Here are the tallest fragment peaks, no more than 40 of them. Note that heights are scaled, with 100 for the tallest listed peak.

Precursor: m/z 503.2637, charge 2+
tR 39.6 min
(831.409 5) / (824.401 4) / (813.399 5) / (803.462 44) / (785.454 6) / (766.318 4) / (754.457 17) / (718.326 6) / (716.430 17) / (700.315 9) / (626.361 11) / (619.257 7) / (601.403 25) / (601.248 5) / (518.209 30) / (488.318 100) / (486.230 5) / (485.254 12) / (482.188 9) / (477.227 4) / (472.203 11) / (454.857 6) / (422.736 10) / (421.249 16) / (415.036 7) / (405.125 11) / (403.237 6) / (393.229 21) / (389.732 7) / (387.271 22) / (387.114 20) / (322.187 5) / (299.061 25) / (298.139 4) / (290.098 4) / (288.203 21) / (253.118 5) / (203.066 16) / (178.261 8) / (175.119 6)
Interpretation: SDSDITVLR
Match probability: 99%
Elemental formula: C41H72N12O17 | Theoretical neutral mass: 1004.5138 Da | Mass error: -1.0 ppm | Intensity explained: 68% | Bond coverage: 7 of 8 | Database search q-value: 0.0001 | Order not shown by the fragments: S1-D2
Annotation: 175.119 = y1+, 203.066 = b2+, 288.203 = y2+, 290.098 = b3+, 387.114 = b4-H2O+, 387.271 = y3+, 393.229 = y7-H2O++, 405.125 = b4+, 488.318 = y4+, 518.209 = b5+, 601.248 = b6-H2O+, 601.403 = y5+, 619.257 = b6+, 700.315 = b7-H2O+, 716.430 = y6+, 718.326 = b7+, 785.454 = y7-H2O+, 803.462 = y7+, 813.399 = b8-H2O+, 831.409 = b8+

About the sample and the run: The sample originates from Homo sapiens. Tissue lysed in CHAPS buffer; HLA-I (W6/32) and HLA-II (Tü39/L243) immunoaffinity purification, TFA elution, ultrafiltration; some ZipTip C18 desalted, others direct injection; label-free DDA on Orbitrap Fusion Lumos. Sample conditions: material: brain tumor tissue; clinical group: medulloblastoma; extract: HLA class I immunoprecipitation (W6/32). Measurement was carried out with no protease digestion. Fragmentation by CID; spectra measured on Orbitrap Fusion Lumos.